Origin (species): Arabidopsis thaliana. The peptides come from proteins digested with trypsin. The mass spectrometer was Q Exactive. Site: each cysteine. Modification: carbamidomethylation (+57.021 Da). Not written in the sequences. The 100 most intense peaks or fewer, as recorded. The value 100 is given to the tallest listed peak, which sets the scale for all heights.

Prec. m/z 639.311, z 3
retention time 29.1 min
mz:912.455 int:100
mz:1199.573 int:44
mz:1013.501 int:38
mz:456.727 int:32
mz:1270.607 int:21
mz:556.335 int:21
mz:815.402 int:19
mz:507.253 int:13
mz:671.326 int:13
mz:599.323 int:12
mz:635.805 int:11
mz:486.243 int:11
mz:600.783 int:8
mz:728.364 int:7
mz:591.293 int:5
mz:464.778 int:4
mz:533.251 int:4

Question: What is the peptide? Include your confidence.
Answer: IAFNEAAGETPSELSHSR
Chance of being right: 0.99
Other contenders: none found

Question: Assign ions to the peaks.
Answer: y8++ (456.73), y4+ (486.24), y9++ (507.25), y5+ (599.32), y12++ (635.81), y13++ (671.33), y6+ (728.36), y7+ (815.40), y8+ (912.46), y9+ (1013.50), y11+ (1199.57), y12+ (1270.61)

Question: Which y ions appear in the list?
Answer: y4, y5, y6, y7, y8, y9, y11, y12 and y13.

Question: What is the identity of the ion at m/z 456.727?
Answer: m/z 456.727 = y8++; the last 8 residues (PSELSHSR), charge 2+.

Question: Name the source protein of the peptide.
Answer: Glycerol-3-phosphate acyltransferase, chloroplastic (ATS1, Q43307), residues 79 to 96.

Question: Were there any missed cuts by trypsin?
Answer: Missed cleavages: none.